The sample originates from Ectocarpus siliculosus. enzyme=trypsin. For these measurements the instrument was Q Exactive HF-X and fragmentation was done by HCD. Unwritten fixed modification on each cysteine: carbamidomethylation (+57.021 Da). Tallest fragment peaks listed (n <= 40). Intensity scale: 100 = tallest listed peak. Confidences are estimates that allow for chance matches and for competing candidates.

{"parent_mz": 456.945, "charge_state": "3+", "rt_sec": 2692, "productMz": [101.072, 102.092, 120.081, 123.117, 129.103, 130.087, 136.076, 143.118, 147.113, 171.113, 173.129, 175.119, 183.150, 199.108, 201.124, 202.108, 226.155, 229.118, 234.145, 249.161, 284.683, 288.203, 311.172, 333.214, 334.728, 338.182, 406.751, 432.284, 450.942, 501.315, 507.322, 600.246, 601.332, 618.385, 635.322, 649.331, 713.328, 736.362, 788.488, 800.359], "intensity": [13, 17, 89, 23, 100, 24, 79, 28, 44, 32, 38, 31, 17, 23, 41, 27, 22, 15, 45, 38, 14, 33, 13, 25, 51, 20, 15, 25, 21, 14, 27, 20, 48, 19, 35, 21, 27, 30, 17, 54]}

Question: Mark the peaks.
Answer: y1-H2O+ (129.103) | y2+ (234.145) | y1+ (147.113) | y10++ (507.322) | y3+ (333.214) | y4+ (432.284) | y1-NH3+ (130.087) | precursor-H2O+++ (450.942) | b3-H2O+ (338.182) | y6+ (618.385) | y8+ (788.488) | a1+ (101.072) | b6-NH3++ (311.172)

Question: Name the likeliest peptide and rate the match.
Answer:
1. QNIPKGLSVVVSK: 99%